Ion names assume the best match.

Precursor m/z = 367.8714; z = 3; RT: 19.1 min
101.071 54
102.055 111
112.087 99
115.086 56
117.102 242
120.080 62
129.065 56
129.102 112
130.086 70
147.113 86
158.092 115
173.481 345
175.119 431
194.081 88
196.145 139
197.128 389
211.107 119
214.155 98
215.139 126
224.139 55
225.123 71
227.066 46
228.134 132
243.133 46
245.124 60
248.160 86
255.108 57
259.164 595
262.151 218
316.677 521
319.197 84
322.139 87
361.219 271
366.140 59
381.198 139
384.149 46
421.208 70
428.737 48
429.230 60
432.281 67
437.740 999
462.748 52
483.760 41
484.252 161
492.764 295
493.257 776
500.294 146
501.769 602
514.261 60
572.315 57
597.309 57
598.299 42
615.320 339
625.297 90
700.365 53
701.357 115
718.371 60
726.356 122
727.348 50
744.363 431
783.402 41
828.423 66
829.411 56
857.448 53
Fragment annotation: 175.119 y1, 262.151 y2, 361.219 y3, 259.164 y4++, 316.677 y5++, 381.198 y6++, 437.740 y7++, 501.769 y8++, 228.134 b2, 158.092 y1-NH3, 245.124 y2-NH3, 500.294 y4-NH3, 615.320 y5-NH3, 744.363 y6-NH3, 857.448 y7-NH3, 428.737 y7-H2O++, 429.230 y7-NH3++, 492.764 y8-H2O++, 493.257 y8-NH3++, 211.107 b2-NH3, 215.139 internal LE-CO, 225.123 internal LE-H2O, 243.133 internal LE, 514.261 internal LEDR, 101.071 immonium Q, 102.055 immonium E, 112.087 immonium R-NH3
Best candidate: VQLEDRVSR
Est. probability: 99%
Lower-ranked matches: none
Monoisotopic mass: 1100.5938 Da; Error: -1.3 ppm; Bonds covered: 8 of 8; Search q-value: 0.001; Observed mass: 1100.592 Da; Stretches of unproven order: none

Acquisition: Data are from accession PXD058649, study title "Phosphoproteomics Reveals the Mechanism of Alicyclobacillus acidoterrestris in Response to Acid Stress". Sample organism: Alicyclobacillus acidoterrestris. Cells ground in liquid nitrogen, lysed in urea buffer, TCA precipitated, trypsin digested, reduced and alkylated; phosphopeptides enriched; LC-MS/MS on Q Exactive HF. Experimental condition: material: cells; medium: AAM medium. Proteolysis was carried out with trypsin. Precursors were fragmented using HCD; instrument: Q Exactive HF.